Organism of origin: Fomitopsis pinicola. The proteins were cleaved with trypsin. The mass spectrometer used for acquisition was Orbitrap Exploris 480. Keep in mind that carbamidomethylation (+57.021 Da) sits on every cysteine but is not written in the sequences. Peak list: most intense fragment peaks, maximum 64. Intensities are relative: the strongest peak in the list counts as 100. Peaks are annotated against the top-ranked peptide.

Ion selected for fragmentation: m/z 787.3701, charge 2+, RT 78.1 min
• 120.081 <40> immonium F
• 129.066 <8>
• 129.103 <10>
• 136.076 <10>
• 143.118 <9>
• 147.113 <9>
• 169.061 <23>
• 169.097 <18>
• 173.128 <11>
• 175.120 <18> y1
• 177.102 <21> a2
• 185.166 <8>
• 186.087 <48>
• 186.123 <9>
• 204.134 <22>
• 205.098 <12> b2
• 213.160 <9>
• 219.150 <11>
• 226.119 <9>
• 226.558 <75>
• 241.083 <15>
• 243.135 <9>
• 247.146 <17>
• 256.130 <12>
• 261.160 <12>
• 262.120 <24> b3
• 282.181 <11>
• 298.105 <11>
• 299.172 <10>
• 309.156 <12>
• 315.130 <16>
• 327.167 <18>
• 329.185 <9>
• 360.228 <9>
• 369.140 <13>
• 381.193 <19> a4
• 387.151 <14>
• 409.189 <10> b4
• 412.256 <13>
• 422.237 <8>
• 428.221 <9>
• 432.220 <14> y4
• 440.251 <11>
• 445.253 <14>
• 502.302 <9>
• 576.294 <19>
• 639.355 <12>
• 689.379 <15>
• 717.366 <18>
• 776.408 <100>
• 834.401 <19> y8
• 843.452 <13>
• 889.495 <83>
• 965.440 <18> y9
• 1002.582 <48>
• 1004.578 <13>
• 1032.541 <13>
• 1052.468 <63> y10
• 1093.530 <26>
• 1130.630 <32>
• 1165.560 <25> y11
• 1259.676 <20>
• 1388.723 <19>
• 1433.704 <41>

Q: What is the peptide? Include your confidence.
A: GFGFISMSTVDEAGR
How sure: 99%
Likely co-fragmented peptide: GQEEQLISLMQAAR (2+, m/z 787.40): 186.09 is b2, 315.13 is b3, 445.25 is y4, 576.29 is y5, 689.38 is y6, 776.41 is y7, 889.50 is y8, 1002.58 is y9, 1259.68 is y11, 1388.72 is y12